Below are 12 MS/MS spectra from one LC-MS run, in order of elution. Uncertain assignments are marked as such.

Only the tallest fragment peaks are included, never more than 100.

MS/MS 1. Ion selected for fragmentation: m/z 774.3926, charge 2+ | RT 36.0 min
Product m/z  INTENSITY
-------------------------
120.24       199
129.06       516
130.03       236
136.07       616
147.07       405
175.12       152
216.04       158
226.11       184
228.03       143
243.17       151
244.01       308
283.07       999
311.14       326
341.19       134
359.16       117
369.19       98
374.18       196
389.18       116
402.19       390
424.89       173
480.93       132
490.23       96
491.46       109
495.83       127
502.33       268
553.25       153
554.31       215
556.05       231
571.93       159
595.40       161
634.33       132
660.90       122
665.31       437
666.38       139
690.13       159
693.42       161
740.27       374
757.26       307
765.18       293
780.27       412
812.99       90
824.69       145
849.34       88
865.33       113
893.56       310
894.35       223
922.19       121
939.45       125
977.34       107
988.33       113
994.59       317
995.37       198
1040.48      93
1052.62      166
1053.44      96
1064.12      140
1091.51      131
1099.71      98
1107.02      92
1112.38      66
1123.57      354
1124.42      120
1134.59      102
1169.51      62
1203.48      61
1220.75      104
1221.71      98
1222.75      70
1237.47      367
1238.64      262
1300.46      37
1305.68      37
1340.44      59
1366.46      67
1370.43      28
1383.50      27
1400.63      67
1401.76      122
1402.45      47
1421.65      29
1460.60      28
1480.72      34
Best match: FYNETIDYKNLK
Probability: 0.99
Lower-ranked matches: none close
PTMs: none | Molecular formula: C72H106N16O22 | Monoisotopic mass: 1546.7668 Da | Protein: Cytochrome c oxidase subunit NDUFA4 (ndufa4.S, Q641S0) | Taxon: Xenopus laevis
Assigned peaks: y(1)-H2O = 129.06; imm(Y) = 136.07; y(1) = 147.07; y(2)-NH3 = 243.17; a(2) = 283.07; b(2) = 311.14; y(3) = 374.18; y(4) = 502.33; b(4) = 554.31; y(5) = 665.31; y(5) iso1 = 666.38; precursor-H2O²⁺ = 765.18; y(6) = 780.27; b(7)-H2O = 865.33; y(7) = 893.56; y(8) = 994.59; y(9) = 1123.57; y(9) iso1 = 1124.42; y(10) = 1237.47; y(10) iso1 = 1238.64; y(11) = 1400.63; b(11) = 1401.76

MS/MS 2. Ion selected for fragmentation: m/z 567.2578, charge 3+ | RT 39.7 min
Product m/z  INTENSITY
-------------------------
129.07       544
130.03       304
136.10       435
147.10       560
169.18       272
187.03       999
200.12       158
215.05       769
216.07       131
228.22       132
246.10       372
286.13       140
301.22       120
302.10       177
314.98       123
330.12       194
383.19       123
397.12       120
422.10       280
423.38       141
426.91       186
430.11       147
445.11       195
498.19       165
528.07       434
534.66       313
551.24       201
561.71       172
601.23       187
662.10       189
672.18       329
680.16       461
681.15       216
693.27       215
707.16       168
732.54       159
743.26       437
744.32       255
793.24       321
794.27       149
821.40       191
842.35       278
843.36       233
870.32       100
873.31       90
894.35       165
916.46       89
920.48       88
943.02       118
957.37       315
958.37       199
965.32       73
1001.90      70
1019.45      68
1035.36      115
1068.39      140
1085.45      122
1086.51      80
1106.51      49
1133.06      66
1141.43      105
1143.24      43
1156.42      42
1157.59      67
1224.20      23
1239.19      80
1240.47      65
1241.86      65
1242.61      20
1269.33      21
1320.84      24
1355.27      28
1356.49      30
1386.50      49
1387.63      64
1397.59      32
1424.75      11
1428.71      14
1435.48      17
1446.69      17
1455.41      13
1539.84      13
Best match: VDVDDAQDVAAHCDVK
Probability: 0.99
Lower-ranked matches: none close
PTMs: none | Molecular formula: C69H110N20O28S | Monoisotopic mass: 1698.7519 Da | Protein: MGC80314 protein (XB5909790.S, Q6GQ64) | Taxon: Xenopus laevis
Assigned peaks: y(1)-H2O = 129.07; y(1) = 147.10; a(2) = 187.03; b(2) = 215.05; y(2) = 246.10; a(3) = 286.13; y(5)²⁺ = 301.22; y(8)²⁺ = 422.10; b(8)²⁺ = 430.11; y(5) = 601.23; y(6) = 672.18; y(7) or b(7) = 743.26; y(8) = 842.35; y(9) or b(9) = 957.37; y(10)-NH3 = 1068.39; y(10) = 1085.45; y(10) iso1 = 1086.51; y(11) = 1156.42; y(13) = 1386.50

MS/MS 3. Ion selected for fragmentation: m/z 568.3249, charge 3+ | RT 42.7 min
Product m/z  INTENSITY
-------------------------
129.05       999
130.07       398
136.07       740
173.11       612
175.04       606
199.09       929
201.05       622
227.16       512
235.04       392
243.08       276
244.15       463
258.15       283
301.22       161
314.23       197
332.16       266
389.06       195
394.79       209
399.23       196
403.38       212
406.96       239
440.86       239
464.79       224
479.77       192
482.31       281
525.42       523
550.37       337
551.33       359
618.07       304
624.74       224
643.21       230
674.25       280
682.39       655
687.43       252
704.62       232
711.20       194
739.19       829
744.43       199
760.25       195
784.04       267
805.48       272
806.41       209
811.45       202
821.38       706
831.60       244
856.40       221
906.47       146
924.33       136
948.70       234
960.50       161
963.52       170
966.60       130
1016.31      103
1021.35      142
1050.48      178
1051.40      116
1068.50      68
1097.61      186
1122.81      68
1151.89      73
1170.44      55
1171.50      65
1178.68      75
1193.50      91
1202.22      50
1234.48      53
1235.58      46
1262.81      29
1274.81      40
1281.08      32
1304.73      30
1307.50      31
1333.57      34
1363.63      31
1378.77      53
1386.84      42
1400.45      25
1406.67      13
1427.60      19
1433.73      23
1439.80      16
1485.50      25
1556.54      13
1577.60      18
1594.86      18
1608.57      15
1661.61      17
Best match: LLLEAISSTHVNHLR
Probability: 0.90
Lower-ranked matches: none close
PTMs: none | Molecular formula: C75H127N23O22 | Monoisotopic mass: 1701.9526 Da
Assigned peaks: y(1) = 175.04; a(2) = 199.09; b(2) = 227.16; b(9)²⁺ = 464.79; y(8)²⁺ = 482.31; y(11)²⁺ = 618.07; y(12)²⁺ = 682.39; y(13)²⁺ = 739.19; y(8) = 963.52; y(9) = 1050.48; y(9) iso1 = 1051.40; y(11) = 1234.48; y(11) iso1 = 1235.58; y(12) = 1363.63

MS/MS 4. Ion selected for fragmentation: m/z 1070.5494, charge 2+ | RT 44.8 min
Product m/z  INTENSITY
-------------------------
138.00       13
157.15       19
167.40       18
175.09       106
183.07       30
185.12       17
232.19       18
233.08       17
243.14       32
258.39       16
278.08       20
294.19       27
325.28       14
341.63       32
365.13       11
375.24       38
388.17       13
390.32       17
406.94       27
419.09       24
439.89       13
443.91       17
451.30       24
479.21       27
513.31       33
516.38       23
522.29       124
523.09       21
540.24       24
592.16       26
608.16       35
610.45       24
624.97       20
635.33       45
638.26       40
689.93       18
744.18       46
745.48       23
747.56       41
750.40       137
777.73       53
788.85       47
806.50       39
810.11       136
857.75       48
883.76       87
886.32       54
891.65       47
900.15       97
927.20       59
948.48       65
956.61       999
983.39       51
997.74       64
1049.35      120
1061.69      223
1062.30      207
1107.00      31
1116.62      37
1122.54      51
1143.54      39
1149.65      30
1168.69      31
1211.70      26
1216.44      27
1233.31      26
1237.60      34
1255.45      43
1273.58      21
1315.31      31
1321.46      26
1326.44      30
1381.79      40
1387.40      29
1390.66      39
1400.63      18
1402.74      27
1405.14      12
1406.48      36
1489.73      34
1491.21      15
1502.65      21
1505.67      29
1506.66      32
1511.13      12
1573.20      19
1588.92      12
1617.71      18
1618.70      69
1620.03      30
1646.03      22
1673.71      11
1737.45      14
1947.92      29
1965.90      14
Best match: LDLHRDFTVASPHEFVTR
Probability: 0.99
Lower-ranked matches: none close
PTMs: none | Molecular formula: C96H146N28O28 | Monoisotopic mass: 2139.0861 Da | Protein: acetyl-CoA carboxylase (LOC108715603, A0A1L8HZX3) | Taxon: Xenopus laevis
Assigned peaks: y(1) = 175.09; y(3) = 375.24; a(4) = 451.30; b(4) = 479.21; y(4) = 522.29; b(5) = 635.33; b(6) = 750.40; b(14)²⁺ = 810.11; b(15)²⁺ = 883.76; y(15)²⁺ = 900.15; y(16)²⁺ = 956.61; precursor-H2O²⁺ = 1061.69; precursor-NH3²⁺ = 1062.30; b(10) = 1168.69; b(11)-H2O = 1237.60; y(12) = 1390.66; b(13) = 1489.73; y(13) = 1505.67; y(13) iso1 = 1506.66; b(14) = 1618.70; b(17)-H2O = 1947.92

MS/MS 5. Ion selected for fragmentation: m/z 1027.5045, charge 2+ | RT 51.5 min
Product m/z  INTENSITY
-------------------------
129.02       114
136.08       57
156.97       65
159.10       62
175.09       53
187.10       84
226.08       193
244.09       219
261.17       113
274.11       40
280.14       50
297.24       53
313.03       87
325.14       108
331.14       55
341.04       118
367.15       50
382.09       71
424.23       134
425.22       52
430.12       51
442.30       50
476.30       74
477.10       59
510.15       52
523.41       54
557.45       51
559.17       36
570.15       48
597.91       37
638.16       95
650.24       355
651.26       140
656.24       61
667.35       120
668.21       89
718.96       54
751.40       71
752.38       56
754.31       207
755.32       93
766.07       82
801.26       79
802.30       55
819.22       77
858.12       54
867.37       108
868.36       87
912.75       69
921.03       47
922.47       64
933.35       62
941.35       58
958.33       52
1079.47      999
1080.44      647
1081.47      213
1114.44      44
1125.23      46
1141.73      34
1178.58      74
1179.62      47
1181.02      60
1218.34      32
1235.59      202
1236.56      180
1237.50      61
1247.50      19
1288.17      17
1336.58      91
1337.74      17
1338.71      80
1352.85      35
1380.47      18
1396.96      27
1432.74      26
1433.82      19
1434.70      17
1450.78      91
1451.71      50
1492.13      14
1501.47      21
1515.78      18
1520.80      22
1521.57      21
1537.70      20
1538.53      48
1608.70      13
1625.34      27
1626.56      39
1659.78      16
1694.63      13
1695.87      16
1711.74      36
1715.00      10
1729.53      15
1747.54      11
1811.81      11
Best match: GVSVSSSNTGVPDISGSVYNK
Probability: 0.99
Lower-ranked matches: none close
PTMs: none | Molecular formula: C86H140N24O34 | Monoisotopic mass: 2052.9964 Da | Protein: UBA domain-containing protein (XELAEV_18000138mg, A0A974BQT3) | Taxon: Xenopus laevis
Assigned peaks: a(2) or y(1)-H2O = 129.02; imm(Y) = 136.08; b(2) = 156.97; b(3)-H2O = 226.08; b(3) = 244.09; y(2) = 261.17; b(4)-H2O = 325.14; y(3) = 424.23; y(3) iso1 = 425.22; b(5) = 430.12; y(6)-NH3 = 650.24; y(6)-NH3 iso1 = 651.26; y(6) = 667.35; y(7) = 754.31; y(7) iso1 = 755.32; b(9)-H2O = 801.26; b(9) = 819.22; y(8) = 867.37; b(11)-NH3 = 958.33; y(10) = 1079.47; y(10) iso1 = 1080.44; y(11) = 1178.58; y(11) iso1 = 1179.62; y(12) = 1235.59; y(12) iso1 = 1236.56; y(13) = 1336.58; y(13) iso1 = 1337.74; y(14)-H2O = 1432.74; y(14)-H2O iso1 = 1433.82; y(14) = 1450.78; y(14) iso1 = 1451.71; y(17) = 1711.74

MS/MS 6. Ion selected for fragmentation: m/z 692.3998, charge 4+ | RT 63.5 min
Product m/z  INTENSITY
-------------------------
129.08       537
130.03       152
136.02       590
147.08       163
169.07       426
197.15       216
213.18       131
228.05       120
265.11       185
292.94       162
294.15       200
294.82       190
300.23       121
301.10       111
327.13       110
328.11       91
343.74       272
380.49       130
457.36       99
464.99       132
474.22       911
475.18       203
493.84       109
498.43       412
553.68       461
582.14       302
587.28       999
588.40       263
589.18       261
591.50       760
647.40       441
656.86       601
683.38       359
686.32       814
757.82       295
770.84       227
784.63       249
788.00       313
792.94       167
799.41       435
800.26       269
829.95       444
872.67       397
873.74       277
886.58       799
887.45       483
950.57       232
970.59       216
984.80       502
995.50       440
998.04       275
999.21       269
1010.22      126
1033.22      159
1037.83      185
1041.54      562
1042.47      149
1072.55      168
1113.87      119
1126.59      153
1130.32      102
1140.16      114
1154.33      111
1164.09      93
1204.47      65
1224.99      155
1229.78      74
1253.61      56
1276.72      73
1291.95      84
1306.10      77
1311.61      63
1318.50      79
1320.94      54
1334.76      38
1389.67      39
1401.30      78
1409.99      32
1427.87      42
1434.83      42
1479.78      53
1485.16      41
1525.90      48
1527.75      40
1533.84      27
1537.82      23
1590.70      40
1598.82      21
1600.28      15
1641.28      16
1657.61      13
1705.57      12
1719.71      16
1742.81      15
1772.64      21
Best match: YELHNLLDKPQLHGIPVLVLGNKR
Probability: 0.99
Lower-ranked matches: none close
PTMs: none | Molecular formula: C127H208N36O33 | Monoisotopic mass: 2765.5705 Da
Assigned peaks: imm(Y) = 136.02; b(2)²⁺ = 147.08; a(2) = 265.11; b(2) = 292.94; y(5)²⁺ = 294.15; y(6)²⁺ = 343.74; y(4) = 474.22; y(4) iso1 = 475.18; y(9)²⁺ = 498.43; b(14)³⁺ = 553.68; y(5) = 587.28; y(5) iso1 = 588.40; b(15)³⁺ = 591.50; b(17)³⁺ = 656.86; y(6) = 686.32; y(21)³⁺ = 788.00; y(7) = 799.41; y(7) iso1 = 800.26; b(14)²⁺ = 829.95; b(15)²⁺ = 886.58; b(17)²⁺ = 984.80; y(9) = 995.50; b(18)²⁺ = 1041.54; b(9) = 1126.59

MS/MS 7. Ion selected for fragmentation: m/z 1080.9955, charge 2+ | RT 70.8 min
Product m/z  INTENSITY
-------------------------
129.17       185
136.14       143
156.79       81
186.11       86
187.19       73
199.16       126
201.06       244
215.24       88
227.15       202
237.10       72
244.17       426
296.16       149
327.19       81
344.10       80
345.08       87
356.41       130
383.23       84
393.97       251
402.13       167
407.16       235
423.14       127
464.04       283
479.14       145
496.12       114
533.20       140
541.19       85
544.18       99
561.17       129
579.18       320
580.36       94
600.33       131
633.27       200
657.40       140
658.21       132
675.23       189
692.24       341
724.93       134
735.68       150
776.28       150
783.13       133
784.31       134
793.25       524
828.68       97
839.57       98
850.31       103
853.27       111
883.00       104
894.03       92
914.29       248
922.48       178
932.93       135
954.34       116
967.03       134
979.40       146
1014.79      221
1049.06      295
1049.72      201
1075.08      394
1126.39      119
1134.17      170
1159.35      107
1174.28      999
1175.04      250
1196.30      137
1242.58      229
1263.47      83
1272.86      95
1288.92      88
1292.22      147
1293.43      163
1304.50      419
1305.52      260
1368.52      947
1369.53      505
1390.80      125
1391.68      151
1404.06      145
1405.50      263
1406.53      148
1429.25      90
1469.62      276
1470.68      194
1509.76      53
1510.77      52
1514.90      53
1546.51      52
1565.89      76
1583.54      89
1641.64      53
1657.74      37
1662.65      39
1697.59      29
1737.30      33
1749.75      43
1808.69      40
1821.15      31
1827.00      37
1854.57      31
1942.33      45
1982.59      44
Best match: GKYDDITPEDIMSAAM(ox)YPK
Probability: 0.90
Lower-ranked matches: GKYDDITPEDIM(ox)SAAMYPK (prob. 0.05)
Localization is not certain.
PTMs: oxidation on M16 | Molecular formula: C94H145N21O33S2 | Monoisotopic mass: 2159.9755 Da | Protein: Pyruvate carboxylase (pc.L, A0A974D4L2) | Taxon: Xenopus laevis
Assigned peaks, taking the likeliest candidate: imm(Y) = 136.14; b(2) = 186.11; y(2)-NH3 = 227.15; y(2) = 244.17; y(3) = 407.16; b(4) = 464.04; b(5)-H2O = 561.17; b(5) = 579.18; b(5) iso1 = 580.36; b(6)-NH3 = 675.23; b(6) = 692.24; b(7)-NH3 = 776.28; b(7) = 793.25; y(8) = 914.29; y(12) = 1368.52; y(12) iso1 = 1369.53; y(13) = 1469.62; y(13) iso1 = 1470.68; y(15) = 1697.59

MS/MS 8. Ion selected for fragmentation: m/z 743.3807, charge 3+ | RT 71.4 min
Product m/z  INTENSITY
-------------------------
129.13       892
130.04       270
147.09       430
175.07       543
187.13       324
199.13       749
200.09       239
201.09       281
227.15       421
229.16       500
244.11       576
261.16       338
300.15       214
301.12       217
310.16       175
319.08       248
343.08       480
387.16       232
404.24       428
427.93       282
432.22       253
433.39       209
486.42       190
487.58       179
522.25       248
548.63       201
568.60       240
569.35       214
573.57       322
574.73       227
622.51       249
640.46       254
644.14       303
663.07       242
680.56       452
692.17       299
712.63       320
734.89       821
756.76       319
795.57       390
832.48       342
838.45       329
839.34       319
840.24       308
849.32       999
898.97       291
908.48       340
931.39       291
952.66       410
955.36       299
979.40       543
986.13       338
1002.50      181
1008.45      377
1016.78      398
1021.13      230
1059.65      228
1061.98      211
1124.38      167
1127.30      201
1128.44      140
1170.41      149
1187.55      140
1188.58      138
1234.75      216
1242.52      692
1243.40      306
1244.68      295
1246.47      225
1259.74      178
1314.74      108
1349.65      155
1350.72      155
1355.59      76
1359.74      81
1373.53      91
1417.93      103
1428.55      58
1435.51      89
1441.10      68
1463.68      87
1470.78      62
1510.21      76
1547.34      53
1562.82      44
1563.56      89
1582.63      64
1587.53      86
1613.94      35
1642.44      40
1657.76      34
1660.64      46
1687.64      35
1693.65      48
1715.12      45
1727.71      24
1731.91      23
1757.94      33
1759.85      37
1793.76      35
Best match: FGNIVPMNLPHATAQDVTFR
Probability: 0.99
Lower-ranked matches: none close
PTMs: none | Molecular formula: C100H154N28O28S | Monoisotopic mass: 2227.1208 Da
Assigned peaks: y(1) = 175.07; b(3)-H2O = 301.12; b(3) = 319.08; b(4) = 432.22; y(4) = 522.25; y(10)²⁺ = 573.57; y(15)²⁺ = 849.32; y(16)²⁺ = 898.97; y(17)²⁺ = 955.36; y(9) = 1008.45; y(11) = 1242.52; y(11) iso1 = 1243.40; y(12) = 1355.59; b(14) = 1463.68; y(14)-H2O = 1582.63

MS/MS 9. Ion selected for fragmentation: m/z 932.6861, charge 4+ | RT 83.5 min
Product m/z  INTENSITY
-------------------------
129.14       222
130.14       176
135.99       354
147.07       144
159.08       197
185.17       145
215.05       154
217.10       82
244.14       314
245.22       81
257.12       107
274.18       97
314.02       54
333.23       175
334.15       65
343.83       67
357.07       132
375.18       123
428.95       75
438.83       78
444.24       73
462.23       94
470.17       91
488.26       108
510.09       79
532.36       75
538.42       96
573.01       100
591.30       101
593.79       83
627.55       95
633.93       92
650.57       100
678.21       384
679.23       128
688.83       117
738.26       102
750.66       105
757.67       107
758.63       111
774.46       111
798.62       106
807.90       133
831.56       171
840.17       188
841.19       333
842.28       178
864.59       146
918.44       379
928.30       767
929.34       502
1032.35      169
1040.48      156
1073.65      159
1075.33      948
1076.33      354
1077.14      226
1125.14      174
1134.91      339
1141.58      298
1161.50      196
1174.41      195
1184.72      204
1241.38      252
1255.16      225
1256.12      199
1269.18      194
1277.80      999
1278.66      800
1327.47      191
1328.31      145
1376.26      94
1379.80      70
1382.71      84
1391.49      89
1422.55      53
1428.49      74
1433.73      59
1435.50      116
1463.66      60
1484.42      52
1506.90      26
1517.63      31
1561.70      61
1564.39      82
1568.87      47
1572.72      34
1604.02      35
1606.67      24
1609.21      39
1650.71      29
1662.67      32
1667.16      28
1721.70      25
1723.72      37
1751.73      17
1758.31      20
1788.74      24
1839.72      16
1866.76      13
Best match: WSTLVEDYGKELREGSLDSTATDVFSYSEEGEK
Probability: 0.99
Lower-ranked matches: none close
PTMs: none | Molecular formula: C162H243N39O62 | Monoisotopic mass: 3726.7061 Da
Assigned peaks: imm(Y) = 135.99; y(1) = 147.07; imm(W) = 159.08; b(3)-H2O = 357.07; b(3) = 375.18; y(4)-H2O = 444.24; y(4) = 462.23; b(4)-H2O = 470.17; b(4) = 488.26; y(9)²⁺ = 538.42; y(5) = 591.30; y(6) = 678.21; y(6) iso1 = 679.23; y(7) = 841.19; y(7) iso1 = 842.28; y(8) = 928.30; y(8) iso1 = 929.34; b(18)²⁺ or b(28)-H2O³⁺ = 1040.48; y(9) = 1075.33; y(9) iso1 = 1076.33; b(20)-H2O²⁺ = 1125.14; b(10)-H2O = 1161.50; y(10) = 1174.41; b(23)²⁺ = 1277.80; b(24)²⁺ = 1327.47; y(27)²⁺ = 1506.90

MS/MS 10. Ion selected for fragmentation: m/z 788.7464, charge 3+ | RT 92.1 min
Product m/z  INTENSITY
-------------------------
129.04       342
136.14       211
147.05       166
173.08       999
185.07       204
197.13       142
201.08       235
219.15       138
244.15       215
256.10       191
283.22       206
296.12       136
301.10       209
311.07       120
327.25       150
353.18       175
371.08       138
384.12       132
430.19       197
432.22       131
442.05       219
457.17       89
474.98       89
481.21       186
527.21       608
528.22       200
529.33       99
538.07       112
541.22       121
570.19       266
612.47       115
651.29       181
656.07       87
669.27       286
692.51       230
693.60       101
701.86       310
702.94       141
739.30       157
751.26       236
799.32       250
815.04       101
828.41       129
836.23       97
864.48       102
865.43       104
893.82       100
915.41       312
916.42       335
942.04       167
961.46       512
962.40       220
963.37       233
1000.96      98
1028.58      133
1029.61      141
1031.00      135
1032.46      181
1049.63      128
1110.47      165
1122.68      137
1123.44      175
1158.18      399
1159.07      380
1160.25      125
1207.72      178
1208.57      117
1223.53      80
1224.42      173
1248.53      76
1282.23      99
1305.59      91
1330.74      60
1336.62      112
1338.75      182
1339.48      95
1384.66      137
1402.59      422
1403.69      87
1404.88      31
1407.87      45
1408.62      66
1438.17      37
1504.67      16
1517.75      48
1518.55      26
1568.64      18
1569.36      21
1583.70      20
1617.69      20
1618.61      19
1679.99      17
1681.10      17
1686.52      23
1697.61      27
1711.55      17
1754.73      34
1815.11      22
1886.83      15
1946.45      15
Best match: AYQHAEVYFNLISSVDPGILK
Probability: 0.99
Lower-ranked matches: none close
PTMs: none | Molecular formula: C110H166N26O32 | Monoisotopic mass: 2363.2161 Da | Protein: MGC86379 protein (pbdc1.S, Q66IP4) | Taxon: Xenopus laevis
Assigned peaks: y(1)-H2O = 129.04; imm(Y) = 136.14; y(1) = 147.05; y(4) = 430.19; y(5) = 527.21; y(5) iso1 = 528.22; b(10)²⁺ = 612.47; b(11)²⁺ = 669.27; y(13)²⁺ = 701.86; b(7) = 799.32; y(8) = 828.41; y(9) = 915.41; y(10) = 1028.58; b(10) = 1223.53; b(11) = 1336.62; y(13) = 1402.59; y(13) iso1 = 1403.69

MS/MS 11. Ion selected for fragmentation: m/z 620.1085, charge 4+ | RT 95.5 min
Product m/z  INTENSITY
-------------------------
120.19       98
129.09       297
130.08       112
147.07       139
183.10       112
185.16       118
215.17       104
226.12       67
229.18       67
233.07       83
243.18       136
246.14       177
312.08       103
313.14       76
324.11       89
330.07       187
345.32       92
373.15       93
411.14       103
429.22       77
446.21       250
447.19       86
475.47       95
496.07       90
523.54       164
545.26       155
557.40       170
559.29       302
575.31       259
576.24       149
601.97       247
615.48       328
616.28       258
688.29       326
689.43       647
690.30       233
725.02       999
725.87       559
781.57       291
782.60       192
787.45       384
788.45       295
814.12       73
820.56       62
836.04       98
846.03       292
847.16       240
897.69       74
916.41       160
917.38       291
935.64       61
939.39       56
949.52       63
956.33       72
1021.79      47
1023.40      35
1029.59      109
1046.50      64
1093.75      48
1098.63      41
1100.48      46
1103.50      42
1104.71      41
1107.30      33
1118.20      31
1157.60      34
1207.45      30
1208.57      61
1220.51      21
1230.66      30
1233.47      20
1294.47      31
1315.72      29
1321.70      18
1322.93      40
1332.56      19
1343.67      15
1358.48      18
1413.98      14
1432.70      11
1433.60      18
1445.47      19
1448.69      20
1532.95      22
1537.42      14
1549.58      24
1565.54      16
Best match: KINDKNPHVAIFALEVLESIVK
Probability: 0.95
Lower-ranked matches: none close
PTMs: none | Molecular formula: C114H189N29O32 | Monoisotopic mass: 2476.4053 Da
Assigned peaks: imm(F) = 120.19; y(1)-H2O = 129.09; y(1) = 147.07; y(2)-NH3 = 229.18; y(2) = 246.14; b(11)³⁺ = 411.14; y(4)-NH3 = 429.22; y(4) = 446.21; y(4) iso1 = 447.19; b(10)²⁺ = 559.29; y(5) = 575.31; y(6) = 688.29; b(12)²⁺ = 689.43; b(13)²⁺ = 725.02; b(14)²⁺ = 781.57; y(7) = 787.45; b(15)²⁺ = 846.03; y(8) = 916.41; y(9) = 1029.59; b(9) = 1046.50; b(11) = 1230.66; b(13) = 1448.69

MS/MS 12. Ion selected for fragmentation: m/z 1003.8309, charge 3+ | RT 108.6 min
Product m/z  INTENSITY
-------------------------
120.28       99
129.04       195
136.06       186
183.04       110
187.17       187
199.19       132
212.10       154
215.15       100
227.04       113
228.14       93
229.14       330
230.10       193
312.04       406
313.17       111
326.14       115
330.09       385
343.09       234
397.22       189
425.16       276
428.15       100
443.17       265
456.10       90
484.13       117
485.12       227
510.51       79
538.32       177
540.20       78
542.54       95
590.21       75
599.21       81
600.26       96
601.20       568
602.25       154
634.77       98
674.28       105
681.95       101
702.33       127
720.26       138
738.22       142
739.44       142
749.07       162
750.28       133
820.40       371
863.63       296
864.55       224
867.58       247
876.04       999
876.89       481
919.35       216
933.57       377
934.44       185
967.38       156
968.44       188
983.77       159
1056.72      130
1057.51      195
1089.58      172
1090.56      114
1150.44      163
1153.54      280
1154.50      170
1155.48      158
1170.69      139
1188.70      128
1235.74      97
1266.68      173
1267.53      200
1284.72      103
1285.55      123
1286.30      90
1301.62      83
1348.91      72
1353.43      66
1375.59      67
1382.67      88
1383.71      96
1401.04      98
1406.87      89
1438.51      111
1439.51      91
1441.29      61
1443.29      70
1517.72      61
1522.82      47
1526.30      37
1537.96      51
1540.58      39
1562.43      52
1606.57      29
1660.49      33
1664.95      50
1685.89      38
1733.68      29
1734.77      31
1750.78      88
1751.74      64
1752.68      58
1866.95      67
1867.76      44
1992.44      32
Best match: LDTLLDNLFVDPNTGDIWTGAHPNGWK
Probability: 0.45
Lower-ranked matches: LDTLLDNLFVDPNTGDLWTGAHPNGWK (prob. 0.45)
The I/L forms fit the peaks equally well.
Assigned peaks, taking the likeliest candidate: y(1)-H2O = 129.04; b(2) = 229.14; b(3)-H2O = 312.04; b(3) = 330.09; b(4)-H2O = 425.16; b(4) = 443.17; y(9)²⁺ = 484.13; b(5)-H2O = 538.32; y(5) = 601.20; y(5) iso1 = 602.25; y(6)-H2O or y(13)²⁺ = 720.26; y(6) = 738.22; y(16)²⁺ = 876.04; y(17)²⁺ = 933.57; y(9) = 967.38; y(19)²⁺ = 1056.72; y(10) = 1153.54; y(10) iso1 = 1154.50; y(11) = 1266.68; b(24)-H2O²⁺ = 1301.62; y(13) = 1438.51; y(13) iso1 = 1439.51; y(16)-NH3 = 1733.68; y(16)-NH3 iso1 = 1734.77; y(16) = 1750.78; y(16) iso1 = 1751.74

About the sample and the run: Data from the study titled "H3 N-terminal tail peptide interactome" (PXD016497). The sample derives from Xenopus laevis. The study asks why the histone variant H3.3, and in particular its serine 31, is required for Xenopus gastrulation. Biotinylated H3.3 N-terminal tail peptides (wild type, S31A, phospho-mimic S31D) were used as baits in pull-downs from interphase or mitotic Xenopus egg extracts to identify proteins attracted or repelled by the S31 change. Sample conditions: material: egg extract; extract: biotinylated H3.3 N-terminal tail peptide pull-down, streptavidin beads. Proteins were proteolysed with trypsin. The spectra come from Orbitrap Fusion, and fragmentation was by HCD. Fragment tolerance: 0.5 m/z.